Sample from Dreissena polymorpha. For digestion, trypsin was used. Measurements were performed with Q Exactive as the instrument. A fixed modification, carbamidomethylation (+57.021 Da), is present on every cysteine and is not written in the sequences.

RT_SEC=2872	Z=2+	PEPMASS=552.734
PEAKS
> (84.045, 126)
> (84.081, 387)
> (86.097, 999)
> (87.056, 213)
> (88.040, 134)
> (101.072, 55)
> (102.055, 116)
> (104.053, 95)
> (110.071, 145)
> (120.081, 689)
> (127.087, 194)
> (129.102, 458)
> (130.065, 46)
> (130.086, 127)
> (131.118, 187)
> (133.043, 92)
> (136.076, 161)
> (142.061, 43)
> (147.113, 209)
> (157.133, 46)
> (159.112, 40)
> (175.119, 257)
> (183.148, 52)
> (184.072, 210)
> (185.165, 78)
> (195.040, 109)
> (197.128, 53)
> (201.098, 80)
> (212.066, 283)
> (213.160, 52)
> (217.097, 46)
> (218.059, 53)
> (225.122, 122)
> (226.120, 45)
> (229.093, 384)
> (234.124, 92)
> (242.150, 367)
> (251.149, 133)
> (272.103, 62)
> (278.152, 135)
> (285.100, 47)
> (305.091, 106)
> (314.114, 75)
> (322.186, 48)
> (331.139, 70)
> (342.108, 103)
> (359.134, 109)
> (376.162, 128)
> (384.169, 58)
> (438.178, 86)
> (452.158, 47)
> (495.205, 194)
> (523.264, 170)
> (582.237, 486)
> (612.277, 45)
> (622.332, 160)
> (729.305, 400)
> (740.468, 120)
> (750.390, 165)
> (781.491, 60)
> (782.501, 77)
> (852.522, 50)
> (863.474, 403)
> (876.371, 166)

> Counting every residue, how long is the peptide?
Length: 9 residues.

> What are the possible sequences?
1. NNFFSGCMK (confidence 0.99)

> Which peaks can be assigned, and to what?
mz,ion
120.08,Imm-F
582.24,y5+
129.10,y1-H2O+
729.31,y6+
84.08,Imm-K-NH3
229.09,b2+
212.07,b2-NH3+
87.06,a1+
147.11,y1+
495.21,y4+
876.37,y7+
278.15,y2+
376.16,b3+
130.09,y1-NH3+
359.13,b3-NH3+
305.09,SGC internal
104.05,Imm-M
133.04,Imm-C(cam)
438.18,y3+
201.10,a2+
452.16,FSGC internal
Probably co-isolated: LQLQVGQYR (2+), giving y1+ 175.12, b2+ 242.15, y4+ 523.26, y5+ 622.33, y6+ 750.39, y7+ 863.47